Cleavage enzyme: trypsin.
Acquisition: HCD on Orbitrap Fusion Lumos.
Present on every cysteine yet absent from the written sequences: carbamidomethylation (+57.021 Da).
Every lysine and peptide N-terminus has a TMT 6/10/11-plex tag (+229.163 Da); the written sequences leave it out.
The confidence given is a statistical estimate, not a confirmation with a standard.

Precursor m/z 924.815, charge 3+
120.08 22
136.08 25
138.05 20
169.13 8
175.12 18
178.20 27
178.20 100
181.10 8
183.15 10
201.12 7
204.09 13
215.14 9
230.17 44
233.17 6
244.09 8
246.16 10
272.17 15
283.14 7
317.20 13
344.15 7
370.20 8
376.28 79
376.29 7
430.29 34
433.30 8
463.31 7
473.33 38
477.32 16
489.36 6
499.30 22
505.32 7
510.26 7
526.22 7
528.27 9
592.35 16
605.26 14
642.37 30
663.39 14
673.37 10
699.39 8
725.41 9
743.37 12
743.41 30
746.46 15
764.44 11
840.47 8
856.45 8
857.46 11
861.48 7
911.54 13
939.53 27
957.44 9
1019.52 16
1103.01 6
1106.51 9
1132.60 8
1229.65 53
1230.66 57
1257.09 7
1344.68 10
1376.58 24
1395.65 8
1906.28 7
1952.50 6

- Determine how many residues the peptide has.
  It has 22 residues.

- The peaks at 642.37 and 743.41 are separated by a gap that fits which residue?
  For a gap of 101.04, the match is threonine (T), with residue mass 101.05.

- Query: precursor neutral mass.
  2771.423 Da, which is the difference m/z − 1.00728 multiplied by 3.

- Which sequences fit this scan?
  #1 SIPDTPVPTYQDPLYLEDQVPR 0.99

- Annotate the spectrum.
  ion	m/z
imm Y	136.08
y1	175.12
intact tag	230.17
y2	272.17
b1	317.20
b2	430.29
y4	499.30
int. PDTPV	510.26
int. PTYQD	605.26
b4	642.37
b5-H2O	725.41
y6	743.37
b5	743.41
b6	840.47
y7	856.45
a7	911.54
b7	939.53
y8	1019.52
y9	1132.60
y10	1229.65
y10 13C	1230.66
y11	1344.68

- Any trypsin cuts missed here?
  Missed cleavages: none.

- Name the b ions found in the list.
  b1, b2, b4, b5, b6 and b7.

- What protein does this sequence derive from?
  Receptor expression-enhancing protein 4 (Reep4, Q8K072), residues 158 to 179.